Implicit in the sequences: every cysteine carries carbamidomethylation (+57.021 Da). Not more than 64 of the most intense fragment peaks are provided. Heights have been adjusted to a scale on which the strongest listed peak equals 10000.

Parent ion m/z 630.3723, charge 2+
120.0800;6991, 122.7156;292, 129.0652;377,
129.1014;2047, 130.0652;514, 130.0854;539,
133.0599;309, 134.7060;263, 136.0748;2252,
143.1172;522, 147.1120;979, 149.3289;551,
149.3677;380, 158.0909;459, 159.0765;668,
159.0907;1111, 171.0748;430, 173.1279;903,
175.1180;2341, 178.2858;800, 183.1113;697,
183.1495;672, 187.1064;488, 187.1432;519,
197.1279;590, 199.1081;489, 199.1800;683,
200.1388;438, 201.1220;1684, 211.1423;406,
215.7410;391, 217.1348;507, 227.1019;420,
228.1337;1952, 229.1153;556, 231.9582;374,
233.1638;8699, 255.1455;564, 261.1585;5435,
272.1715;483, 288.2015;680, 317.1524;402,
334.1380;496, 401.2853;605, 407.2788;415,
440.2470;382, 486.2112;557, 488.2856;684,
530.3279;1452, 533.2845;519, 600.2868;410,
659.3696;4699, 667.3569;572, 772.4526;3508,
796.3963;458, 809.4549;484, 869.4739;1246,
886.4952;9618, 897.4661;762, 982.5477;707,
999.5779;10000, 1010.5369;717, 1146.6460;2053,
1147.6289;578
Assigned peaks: 120.0800: imm. F, 158.0909: y1-NH3, 175.1180: y1, 200.1388: int(IN-CO), 228.1337: int(IN), 233.1638: a2, 261.1585: b2, 288.2015: y2, 401.2853: y3, 488.2856: b4, 530.3279: y4, 659.3696: y5, 772.4526: y6, 869.4739: y7-NH3, 886.4952: y7, 982.5477: y8-NH3, 999.5779: y8, 1146.6460: y9
Call: IFINIEEILR - 0.99
Mods: none
Theoretical neutral mass: 1258.7285 Da
Precursor error: +1.2 ppm
Backbone bonds with an ion: 9 of 9
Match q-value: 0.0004
Precursor neutral mass: 1258.730 Da
Order not fixed by the main ion series: none

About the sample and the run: Proteolytic enzyme: trypsin. Instrument used: Orbitrap Fusion Lumos.